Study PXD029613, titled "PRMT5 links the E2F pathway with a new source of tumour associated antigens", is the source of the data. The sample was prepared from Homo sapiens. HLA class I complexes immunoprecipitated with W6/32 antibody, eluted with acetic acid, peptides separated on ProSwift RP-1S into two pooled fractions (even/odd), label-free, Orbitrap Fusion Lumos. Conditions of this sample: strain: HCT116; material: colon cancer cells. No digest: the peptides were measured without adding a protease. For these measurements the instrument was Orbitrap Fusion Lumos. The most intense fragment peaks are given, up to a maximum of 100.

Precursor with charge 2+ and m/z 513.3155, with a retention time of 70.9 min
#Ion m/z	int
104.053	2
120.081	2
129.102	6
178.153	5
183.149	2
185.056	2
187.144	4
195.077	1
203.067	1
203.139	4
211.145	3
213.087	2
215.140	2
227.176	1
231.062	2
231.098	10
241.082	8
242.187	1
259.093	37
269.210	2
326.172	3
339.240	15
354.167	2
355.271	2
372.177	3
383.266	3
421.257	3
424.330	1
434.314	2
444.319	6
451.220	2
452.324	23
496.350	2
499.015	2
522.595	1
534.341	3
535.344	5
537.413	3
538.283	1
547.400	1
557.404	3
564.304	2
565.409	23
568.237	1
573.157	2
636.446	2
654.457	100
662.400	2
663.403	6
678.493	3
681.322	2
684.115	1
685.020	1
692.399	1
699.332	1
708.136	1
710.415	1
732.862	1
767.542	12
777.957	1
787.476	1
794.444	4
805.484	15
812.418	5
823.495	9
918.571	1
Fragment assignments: y2 +LA (203.139); y4 +KI (444.319); y5 +L (557.404); y6 +P (654.457); y7 +I (767.542); b2 +EE (259.093); b3 +I (372.177); b6 +PLK (710.415); b7 +I (823.495); b2-H2O (241.082); b3-H2O (354.167); b4-H2O (451.220); b5-H2O (564.304); b6-H2O (692.399); b7-H2O (805.484); b8-H2O (918.571); a2 (231.098); int(IP-CO) (183.149); int(IP) (211.145); int(IL) (227.176); int(LK) (242.187); int(PLK) (339.240); int(LKI) (355.271); int(IPLK) (452.324); int(PLKIL) (565.409)
Interpretation: EEIPLKILA
Match probability: 99%
Modified residues: none | Chemical formula: C48H84N10O14 | Monoisotopic mass: 1024.6168 Da | Backbone bonds with an ion: 6 of 8 | Neutral mass: 1024.616 Da | Order not fixed by the main ion series: L8-A9